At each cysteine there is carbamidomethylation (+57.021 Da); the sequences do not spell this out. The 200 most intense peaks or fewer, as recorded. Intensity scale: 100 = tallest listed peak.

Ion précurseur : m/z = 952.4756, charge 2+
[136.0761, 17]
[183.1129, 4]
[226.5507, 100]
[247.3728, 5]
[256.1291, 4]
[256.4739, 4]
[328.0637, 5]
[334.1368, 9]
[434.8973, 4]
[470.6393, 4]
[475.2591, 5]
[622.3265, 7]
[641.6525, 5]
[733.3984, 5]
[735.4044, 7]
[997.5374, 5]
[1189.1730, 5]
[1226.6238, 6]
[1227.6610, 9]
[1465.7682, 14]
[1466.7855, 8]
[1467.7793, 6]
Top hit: TSYSPAAGTAYVIFDNVK
Match confidence: highly likely, 90%
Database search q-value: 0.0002
Interpreted peaks: 136.0761 [imm. Y], 256.1291 [int SPA], 334.1368 [b3-H2O], 475.2591 [y4], 622.3265 [y5], 733.3984 [y14++], 735.4044 [y6], 997.5374 [y8], 1226.6238 [y11], 1465.7682 [y14]

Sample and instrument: The sample comes from Fomitopsis pinicola. Digest: trypsin. Note that the instrument was Orbitrap Exploris 480.